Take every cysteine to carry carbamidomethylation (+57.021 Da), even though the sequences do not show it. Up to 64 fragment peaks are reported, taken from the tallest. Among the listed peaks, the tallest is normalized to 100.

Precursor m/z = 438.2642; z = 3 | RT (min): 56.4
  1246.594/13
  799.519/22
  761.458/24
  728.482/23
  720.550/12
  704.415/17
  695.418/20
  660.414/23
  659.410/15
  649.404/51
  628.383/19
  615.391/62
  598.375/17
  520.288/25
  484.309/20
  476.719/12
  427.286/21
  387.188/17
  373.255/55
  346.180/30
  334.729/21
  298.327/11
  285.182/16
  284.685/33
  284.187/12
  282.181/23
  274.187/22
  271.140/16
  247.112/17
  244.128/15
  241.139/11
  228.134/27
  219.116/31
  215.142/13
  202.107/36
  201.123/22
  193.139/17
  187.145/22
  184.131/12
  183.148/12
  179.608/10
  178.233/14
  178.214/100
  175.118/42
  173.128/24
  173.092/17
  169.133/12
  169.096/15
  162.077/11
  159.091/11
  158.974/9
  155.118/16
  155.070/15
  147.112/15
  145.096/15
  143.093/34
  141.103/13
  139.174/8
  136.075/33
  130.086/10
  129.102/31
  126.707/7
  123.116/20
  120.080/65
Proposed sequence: M(ox)VVPAALK(gg)VVR (prob. 99%)
Calculated mass: 1311.7697 Da | Share of listed intensity explained: 25% | Bonds covered: 8 of 10 | Precursor neutral mass: 1311.771 Da | Stretches of unproven order: M1-V2, P4-A5
Explained peaks: 175.118 [y1]; 219.116 [a2]; 247.112 [b2]; 274.187 [y2]; 282.181 [b3-CH4SO]; 346.180 [b3]; 373.255 [y3]; 484.309 [y8++]; 598.375 [y4-NH3]; 615.391 [y4]; 728.482 [y5]; 799.519 [y6]

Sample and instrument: The sample was sourced from Homo sapiens. Recorded for this sample: strain: HEK293T; material: cells; genotype: mysterin RING finger and ATPase mutant (H4014N/K2426A/K2775A) overexpression; extract: K-ε-GG ubiquitin remnant peptide enrichment. The digestion used trypsin. Measured on Orbitrap Fusion Lumos (HCD).